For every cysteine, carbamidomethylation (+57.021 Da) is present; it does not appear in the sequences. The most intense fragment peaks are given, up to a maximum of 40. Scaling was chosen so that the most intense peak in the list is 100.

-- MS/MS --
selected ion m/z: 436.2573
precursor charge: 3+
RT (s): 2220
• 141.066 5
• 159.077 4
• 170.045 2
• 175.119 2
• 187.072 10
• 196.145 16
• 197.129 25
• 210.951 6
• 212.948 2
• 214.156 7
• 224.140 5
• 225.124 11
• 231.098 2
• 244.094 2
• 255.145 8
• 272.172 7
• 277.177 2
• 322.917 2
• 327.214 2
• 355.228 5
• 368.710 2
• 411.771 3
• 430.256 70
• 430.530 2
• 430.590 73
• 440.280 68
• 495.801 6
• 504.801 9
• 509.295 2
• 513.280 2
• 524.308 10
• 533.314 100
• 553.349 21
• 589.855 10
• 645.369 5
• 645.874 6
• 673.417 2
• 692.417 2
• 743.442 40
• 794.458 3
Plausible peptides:
  QLGEGLRPALPR [99%]
Modifications: none; Molecular formula: C57H99N19O16; Calculated mass: 1305.7517 Da; Intensity explained: 79%; Cleavages seen: 9 of 11; Source protein: Mitogen-activated protein kinase kinase kinase 14 (MAP3K14, Q99558)
Fragment ions: 159.077 int(GE-CO), 175.119 y1, 187.072 int(GE), 214.156 a2, 224.140 b2-H2O, 225.124 b2-NH3, 244.094 int(GEG), 255.145 y2-NH3, 272.172 y2, 277.177 y5++, 327.214 int(GLR), 355.228 y6++, 368.710 b7-H2O++, 411.771 y7++, 430.256 precursor-H2O+++, 430.590 precursor-H2O+++ isotope, 440.280 y8++, 495.801 y9-H2O++, 504.801 y9++, 509.295 b10-H2O++, 524.308 y10-H2O++, 533.314 y10++, 553.349 y5, 589.855 y11++, 692.417 y6-NH3

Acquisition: Sampled organism(s): Homo sapiens. The peptides result from digestion with trypsin. Ions fragmented via HCD.